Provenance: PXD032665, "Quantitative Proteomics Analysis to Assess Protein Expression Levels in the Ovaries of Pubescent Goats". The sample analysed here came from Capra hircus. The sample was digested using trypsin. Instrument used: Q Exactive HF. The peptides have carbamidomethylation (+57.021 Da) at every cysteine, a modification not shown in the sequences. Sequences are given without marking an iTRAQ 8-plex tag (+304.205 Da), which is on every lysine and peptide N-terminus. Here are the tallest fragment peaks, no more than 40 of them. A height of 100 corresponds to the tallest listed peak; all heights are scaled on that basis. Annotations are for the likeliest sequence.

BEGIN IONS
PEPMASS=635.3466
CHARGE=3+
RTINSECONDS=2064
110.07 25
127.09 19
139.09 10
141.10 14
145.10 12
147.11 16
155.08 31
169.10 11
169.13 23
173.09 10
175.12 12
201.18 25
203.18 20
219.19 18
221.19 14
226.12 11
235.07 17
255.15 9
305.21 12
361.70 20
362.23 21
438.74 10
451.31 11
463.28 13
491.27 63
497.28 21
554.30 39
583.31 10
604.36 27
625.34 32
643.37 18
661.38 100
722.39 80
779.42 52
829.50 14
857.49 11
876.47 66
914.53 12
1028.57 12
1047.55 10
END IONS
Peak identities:
| m/z | ion |
|---|---|
| 661.38 | b4+ |
| 722.39 | y8+ |
| 876.47 | y10+ |
| 491.27 | b2+ |
| 779.42 | y9+ |
| 554.30 | y6+ |
| 625.34 | y7+ |
| 155.08 | GP internal |
| 604.36 | b3+ |
| 362.23 | b1+ |
| 497.28 | y5+ |
| 361.70 | y8++ |
| 127.09 | GP-CO internal |
| 643.37 | b4-H2O+ |
| 463.28 | a2+ |
| 1028.57 | b8+ |
| 175.12 | y1+ |
| 914.53 | b7+ |
| 169.10 | PA internal |
| 226.12 | GPA internal |
| 438.74 | y10++ |
| 255.15 | y2-NH3+ |
Best hit: GELGPVGNPGPAGPAGPR (confident)
Chemical formula: C76[13C]7H134N25[15N]O25
Calculated monoisotopic mass: 1903.0219 Da
Precursor error: -2.0 ppm
Share of listed intensity explained: 71%
Cleavages seen: 12 of 17
Order not shown by the fragments: P5-G7, P14-P17